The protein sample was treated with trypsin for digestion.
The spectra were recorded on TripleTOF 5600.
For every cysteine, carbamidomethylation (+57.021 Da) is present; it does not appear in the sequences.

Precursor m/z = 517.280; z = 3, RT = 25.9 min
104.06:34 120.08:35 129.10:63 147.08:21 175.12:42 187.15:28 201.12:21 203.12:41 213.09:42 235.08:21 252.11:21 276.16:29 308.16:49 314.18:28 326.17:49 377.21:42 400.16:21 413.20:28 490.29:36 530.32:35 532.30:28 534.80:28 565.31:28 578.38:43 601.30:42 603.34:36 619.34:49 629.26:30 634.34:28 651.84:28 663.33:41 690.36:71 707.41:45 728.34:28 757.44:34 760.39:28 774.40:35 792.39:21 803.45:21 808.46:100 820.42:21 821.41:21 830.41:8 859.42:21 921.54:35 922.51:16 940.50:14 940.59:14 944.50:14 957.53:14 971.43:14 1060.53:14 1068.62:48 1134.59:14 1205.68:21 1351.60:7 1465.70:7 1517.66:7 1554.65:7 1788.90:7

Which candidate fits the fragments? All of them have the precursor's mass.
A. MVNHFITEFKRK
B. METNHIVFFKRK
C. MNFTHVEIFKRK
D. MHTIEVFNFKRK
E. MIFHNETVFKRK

A

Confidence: near certain
Explained peaks: 120.08 imm(F), 203.12 a2, 413.20 b7-H2O²⁺, 534.80 y8²⁺, 578.38 y4, 603.34 y9²⁺, 651.84 y10-NH3²⁺, 707.41 y5, 808.46 y6, 921.54 y7, 1068.62 y8, 1205.68 y9